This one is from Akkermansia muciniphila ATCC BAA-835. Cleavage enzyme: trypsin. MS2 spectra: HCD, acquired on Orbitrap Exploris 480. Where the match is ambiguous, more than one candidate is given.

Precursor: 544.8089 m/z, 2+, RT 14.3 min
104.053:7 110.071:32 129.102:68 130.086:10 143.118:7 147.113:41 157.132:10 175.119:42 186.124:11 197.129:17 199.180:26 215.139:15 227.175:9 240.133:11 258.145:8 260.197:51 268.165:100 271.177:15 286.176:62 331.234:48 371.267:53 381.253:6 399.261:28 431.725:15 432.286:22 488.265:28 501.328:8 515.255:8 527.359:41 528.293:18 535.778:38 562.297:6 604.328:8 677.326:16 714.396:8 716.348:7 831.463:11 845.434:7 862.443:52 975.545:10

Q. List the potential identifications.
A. ILGKDASWAK (99%)

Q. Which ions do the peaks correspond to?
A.
129.102 y1-H2O
130.086 y1-NH3
147.113 y1
199.180 a2
227.175 b2
431.725 y8(2+)
488.265 y9(2+)
562.297 y5
677.326 y6
862.443 y8

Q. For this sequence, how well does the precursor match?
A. Calculated m/z: 544.8086; error: +0.6 ppm.

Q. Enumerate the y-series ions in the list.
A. y1, y5, y6, y8 and y9.